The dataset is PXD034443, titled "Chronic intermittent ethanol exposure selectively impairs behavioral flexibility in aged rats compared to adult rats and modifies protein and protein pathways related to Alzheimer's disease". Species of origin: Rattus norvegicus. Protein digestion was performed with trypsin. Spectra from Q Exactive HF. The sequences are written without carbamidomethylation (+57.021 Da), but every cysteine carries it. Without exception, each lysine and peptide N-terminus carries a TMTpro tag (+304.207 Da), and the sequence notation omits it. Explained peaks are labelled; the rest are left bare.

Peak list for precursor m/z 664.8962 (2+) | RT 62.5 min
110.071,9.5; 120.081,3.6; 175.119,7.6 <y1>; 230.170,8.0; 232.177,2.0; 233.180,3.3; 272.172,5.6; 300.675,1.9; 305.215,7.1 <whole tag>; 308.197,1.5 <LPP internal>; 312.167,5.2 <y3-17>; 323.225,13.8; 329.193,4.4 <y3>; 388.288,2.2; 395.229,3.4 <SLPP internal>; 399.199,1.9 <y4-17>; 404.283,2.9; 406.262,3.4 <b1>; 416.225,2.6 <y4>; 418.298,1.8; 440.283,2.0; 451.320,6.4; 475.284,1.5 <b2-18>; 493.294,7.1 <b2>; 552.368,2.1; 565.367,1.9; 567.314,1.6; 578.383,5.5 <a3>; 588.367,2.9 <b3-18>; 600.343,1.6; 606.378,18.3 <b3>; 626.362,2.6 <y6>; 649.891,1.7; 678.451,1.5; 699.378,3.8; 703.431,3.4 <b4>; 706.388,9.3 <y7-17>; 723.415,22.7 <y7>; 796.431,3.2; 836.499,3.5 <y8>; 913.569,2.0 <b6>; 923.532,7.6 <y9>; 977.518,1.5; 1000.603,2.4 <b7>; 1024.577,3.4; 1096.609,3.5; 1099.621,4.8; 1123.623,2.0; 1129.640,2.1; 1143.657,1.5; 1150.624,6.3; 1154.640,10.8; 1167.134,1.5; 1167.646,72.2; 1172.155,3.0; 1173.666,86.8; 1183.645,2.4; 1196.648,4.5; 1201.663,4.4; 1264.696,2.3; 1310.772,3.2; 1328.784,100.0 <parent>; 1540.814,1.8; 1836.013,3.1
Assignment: TSLPPISPGR
Confidence in the match: secure
Theoretical neutral mass: 1327.7784 Da | Share of listed intensity explained: 43% | Bond coverage: 7 of 9 | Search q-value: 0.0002 | Source protein: Disks large homolog 2 (Dlg2, Q63622) | Residues: 317-326 | Protein's organism: Rattus norvegicus | Observed mass: 1327.778 Da | Order not shown by the fragments: P5-I6, P8-G9